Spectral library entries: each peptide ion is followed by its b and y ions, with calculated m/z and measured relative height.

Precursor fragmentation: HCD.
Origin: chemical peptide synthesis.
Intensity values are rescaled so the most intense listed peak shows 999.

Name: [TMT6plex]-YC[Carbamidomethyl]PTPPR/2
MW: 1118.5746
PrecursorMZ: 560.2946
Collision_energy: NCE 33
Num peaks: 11
175.12 369 y1
272.17 65 y2
364.18 22 y6 2+
369.22 391 y3
393.23 489 b1
470.27 22 y4
553.26 717 b2
567.32 521 y5
650.32 43 b3
727.36 380 y6
751.36 999 b4

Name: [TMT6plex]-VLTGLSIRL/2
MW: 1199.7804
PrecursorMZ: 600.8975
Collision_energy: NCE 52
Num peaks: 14
132.10 40 y1
288.20 270 y2
329.24 999 b1
401.29 60 y3
442.32 500 b2
488.32 60 y4
543.37 350 b3
600.39 949 b4
601.40 200 y5
658.42 30 y6
713.48 270 b5
759.47 170 y7
800.51 120 b6
872.56 40 y8

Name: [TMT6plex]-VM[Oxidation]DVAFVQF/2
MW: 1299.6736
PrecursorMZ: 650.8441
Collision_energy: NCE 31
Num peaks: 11
166.09 80 y1
294.14 100 y2
329.24 20 b1
393.21 10 y3
476.27 10 b2
591.30 120 b3
690.37 200 b4
761.41 849 b5
908.47 999 b6
1007.54 320 b7
1135.60 20 b8

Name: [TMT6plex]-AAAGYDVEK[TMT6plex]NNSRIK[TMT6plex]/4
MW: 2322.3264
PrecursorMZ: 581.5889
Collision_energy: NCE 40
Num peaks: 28
301.21 360 b1
323.23 40 y3 2+
366.75 70 y4 2+
372.24 380 b2
376.28 889 y1
423.77 40 y5 2+
439.95 230 y7 3+
443.28 310 b3
480.79 40 y6 2+
489.36 410 y2
500.30 559 b4
515.99 999 y9 3+
612.33 150 b13 3+
627.69 60 y12 3+
651.37 150 y13 3+
659.42 100 y7 2+
663.37 190 b5
675.05 160 y14 3+
682.38 80 b9 2+
739.41 60 b10 2+
773.48 130 y9 2+
778.39 879 b6
796.43 90 b11 2+
830.99 70 y10 2+
877.46 90 b7
941.03 70 y12 2+
976.55 60 y13 2+
1012.07 60 y14 2+